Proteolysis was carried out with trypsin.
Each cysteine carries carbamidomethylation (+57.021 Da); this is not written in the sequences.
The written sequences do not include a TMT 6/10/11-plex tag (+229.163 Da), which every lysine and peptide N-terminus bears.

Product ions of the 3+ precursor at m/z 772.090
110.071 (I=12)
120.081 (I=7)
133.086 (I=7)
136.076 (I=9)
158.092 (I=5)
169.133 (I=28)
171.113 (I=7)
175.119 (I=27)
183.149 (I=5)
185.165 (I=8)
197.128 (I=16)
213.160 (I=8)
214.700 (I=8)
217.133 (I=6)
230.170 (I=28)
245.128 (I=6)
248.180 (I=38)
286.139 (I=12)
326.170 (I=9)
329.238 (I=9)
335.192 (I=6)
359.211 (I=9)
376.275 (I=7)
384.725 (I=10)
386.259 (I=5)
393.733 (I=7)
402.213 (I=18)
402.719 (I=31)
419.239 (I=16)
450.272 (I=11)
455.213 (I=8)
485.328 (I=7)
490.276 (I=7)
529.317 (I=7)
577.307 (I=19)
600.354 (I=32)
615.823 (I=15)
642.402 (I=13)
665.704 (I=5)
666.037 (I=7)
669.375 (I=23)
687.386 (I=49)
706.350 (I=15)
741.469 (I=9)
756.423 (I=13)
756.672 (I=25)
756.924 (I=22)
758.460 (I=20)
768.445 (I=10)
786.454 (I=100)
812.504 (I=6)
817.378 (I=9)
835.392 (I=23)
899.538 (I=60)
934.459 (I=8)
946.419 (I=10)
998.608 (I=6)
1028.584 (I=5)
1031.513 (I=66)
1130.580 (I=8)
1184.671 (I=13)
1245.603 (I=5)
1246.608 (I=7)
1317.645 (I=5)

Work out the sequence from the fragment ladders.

Precursor record: m/z 772.090 | charge 3+ | neutral mass 2313.248 Da.

y series | from C-terminus | start H2O + H+ (19.018):
y1 175.119: +156.101 = R
y3 419.239: +244.120 = a gap consistent with F + P, or L/I + M
y4 490.276: +71.037 = A
y5 577.307: +87.031 = S
y6 706.350: +129.043 = E
y7 835.392: +129.042 = E
y8 934.459: +99.067 = V
y9 1031.513: +97.054 = P
y10 1130.580: +99.067 = V
y11 1245.603: +115.023 = D
From the final y ion to the full peptide (MH+): 1068.65 = residues not identified by this step

b ladder, read from the N-terminal end, beginning with a proton (1.007):
b1 329.238: +328.231 = V with the terminal +229.16
b2 386.259: +57.021 = G
b3 485.328: +99.069 = V
b4 600.354: +115.026 = D
b5 687.386: +87.032 = S
b6 786.454: +99.068 = V
b7 899.538: +113.084 = L/I
b8 998.608: +99.070 = V
b? 1184.671: +186.063 = a gap consistent with W, or A + D, or E + G

Across the two ladders, b 998.608 to the complement of y 1245.603: 71.05 = A

The steps fix VGVDSVLVADVPVEESA(244.120 Da)R, where a mass stands for residues that they leave open. L is written for L/I.

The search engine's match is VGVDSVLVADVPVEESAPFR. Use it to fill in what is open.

- PF: calculated 244.121, observed 244.120
Calculated mass 2313.242 Da; observed 2313.248 Da.

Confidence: 0.99
Assignments:
120.081 immonium F
158.092 y1-NH3
169.133 int. VP-CO
171.113 int. VA
175.119 y1
185.165 int. VL-CO
197.128 int. VP
213.160 int. VL
217.133 int. PF-CO
230.170 intact tag
245.128 int. PF
286.139 int. VAD
326.170 int. PVE
329.238 b1
386.259 b2
402.213 y3-NH3
419.239 y3
455.213 int. PVEE
485.328 b3
490.276 y4
577.307 y5
600.354 b4
669.375 b5-H2O
687.386 b5
706.350 y6
758.460 a6
768.445 b6-H2O
786.454 b6
817.378 y7-H2O
835.392 y7
899.538 b7
934.459 y8
998.608 b8
1031.513 y9
1130.580 y10
1184.671 b10
1245.603 y11
1246.608 y11+i